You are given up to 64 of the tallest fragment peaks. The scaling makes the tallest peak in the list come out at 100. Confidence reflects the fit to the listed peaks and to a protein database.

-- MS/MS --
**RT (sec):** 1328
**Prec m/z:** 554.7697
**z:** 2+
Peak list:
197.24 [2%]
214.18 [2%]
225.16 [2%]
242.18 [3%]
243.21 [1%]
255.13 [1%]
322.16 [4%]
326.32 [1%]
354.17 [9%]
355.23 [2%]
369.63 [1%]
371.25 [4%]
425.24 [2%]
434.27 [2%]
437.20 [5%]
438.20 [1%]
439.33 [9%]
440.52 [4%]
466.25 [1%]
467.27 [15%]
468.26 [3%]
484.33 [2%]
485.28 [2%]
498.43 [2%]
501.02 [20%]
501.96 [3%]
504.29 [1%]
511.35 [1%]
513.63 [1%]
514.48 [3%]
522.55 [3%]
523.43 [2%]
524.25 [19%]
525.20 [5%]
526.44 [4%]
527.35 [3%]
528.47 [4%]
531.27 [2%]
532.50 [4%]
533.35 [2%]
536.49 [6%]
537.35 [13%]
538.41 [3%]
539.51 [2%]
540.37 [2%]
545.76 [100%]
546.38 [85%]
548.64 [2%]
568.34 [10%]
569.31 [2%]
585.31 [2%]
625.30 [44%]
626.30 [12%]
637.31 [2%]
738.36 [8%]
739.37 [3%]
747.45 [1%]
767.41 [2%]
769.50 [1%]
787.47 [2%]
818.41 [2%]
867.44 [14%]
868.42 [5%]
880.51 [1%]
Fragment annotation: y2 +M[Oxidation]R (322.16); y3 +D (437.20); y4 +S (524.25); y5 +T (625.30); y6 +I (738.36); y7 +E (867.44); y7^2 (434.27); b2 +QI (242.18); b3 +E (371.25); b4 +I (484.33); b2-NH3 (225.16); b3-NH3 (354.17); b4-NH3 (467.27); b5-NH3 (568.34); a2 (214.18); p-H2O^2 (545.76); b3-NH3+i (355.23); y3+i (438.20); b4-NH3+i (468.26); y4+i (525.20); b5-NH3+i (569.31); y5+i (626.30); y6+i (739.37); y7+i (868.42)
First choice: QIEITSDM[Oxidation]R (99%)
Chemical formula: C44H77N13O18S
Explained intensity: 58%
Backbone bonds with an ion: 6 of 8
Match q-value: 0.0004
Observed mass: 1107.525 Da
Order not fixed by the main ion series: Q1-I2, M8-R9

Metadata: Sample details: run type: standard; material: synthetic tryptic peptide pool. Fragmentation was carried out by CID, with Orbitrap Fusion ETD as the instrument. Fragment m/z values are accurate only to about 0.5. The sample consists of synthetic peptides.